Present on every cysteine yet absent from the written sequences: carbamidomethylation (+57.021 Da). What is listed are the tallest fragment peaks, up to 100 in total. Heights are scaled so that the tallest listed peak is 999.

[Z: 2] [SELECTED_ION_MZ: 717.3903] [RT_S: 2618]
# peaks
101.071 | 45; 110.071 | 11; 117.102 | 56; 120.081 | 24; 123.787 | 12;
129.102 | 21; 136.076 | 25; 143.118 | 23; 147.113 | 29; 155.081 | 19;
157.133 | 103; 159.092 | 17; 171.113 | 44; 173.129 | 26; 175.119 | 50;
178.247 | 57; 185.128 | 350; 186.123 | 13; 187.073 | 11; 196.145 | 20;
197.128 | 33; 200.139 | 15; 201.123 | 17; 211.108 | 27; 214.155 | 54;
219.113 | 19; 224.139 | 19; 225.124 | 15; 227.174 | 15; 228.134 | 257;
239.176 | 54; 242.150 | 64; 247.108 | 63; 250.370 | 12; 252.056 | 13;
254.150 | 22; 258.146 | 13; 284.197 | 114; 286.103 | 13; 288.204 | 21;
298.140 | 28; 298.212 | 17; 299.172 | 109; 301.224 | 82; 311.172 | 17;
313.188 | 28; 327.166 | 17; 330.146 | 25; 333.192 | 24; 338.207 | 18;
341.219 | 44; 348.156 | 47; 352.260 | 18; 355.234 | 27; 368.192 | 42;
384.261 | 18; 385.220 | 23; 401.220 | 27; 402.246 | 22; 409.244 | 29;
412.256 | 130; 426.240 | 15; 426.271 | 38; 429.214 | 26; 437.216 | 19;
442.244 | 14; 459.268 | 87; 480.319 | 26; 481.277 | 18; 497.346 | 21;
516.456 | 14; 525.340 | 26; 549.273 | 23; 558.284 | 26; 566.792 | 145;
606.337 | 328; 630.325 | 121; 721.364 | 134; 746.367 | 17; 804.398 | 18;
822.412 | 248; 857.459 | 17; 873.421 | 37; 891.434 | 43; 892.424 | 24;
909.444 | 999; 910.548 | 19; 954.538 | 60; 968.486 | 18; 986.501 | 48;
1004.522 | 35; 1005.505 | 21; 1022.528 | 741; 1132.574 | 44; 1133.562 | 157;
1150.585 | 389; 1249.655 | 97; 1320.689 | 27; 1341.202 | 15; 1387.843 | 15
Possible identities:
#1 LAVQLSTDFGNLR | high
Calculated monoisotopic mass: 1432.7674 Da
Explained intensity: 76%
Cleavages seen: 12 of 12
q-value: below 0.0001
Residues whose order the peaks leave open: none
Peak labels: 101.071 (Q immonium); 120.081 (F immonium); 143.118 (int(AV-CO)); 157.133 (a2); 171.113 (int(AV)); 173.129 (int(LS-CO)); 175.119 (y1); 185.128 (b2); 200.139 (int(VQ-CO)); 201.123 (int(LS)); 214.155 (int(QL-CO)); 228.134 (int(VQ)); 242.150 (int(QL)); 284.197 (b3); 288.204 (y2); 299.172 (int(AVQ)); 341.219 (int(VQL)); 384.261 (a4); 385.220 (y3-NH3); 402.246 (y3); 412.256 (b4); 442.244 (y4-NH3); 459.268 (y4); 497.346 (a5); 525.340 (b5); 566.792 (y10-H2O++); 606.337 (y5); 721.364 (y6); 804.398 (y7-H2O); 822.412 (y7); 891.434 (y8-H2O); 892.424 (y8-NH3); 909.444 (y8); 1004.522 (y9-H2O); 1005.505 (y9-NH3); 1022.528 (y9); 1132.574 (y10-H2O); 1133.562 (y10-NH3); 1150.585 (y10); 1249.655 (y11); 1320.689 (y12)

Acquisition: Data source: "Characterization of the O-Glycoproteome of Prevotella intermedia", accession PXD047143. Sample from Prevotella intermedia ATCC 25611 = DSM 20706. Conditions of this sample: strain: ATCC 25611. For digestion, trypsin was used. Spectrometer: Orbitrap Fusion Lumos.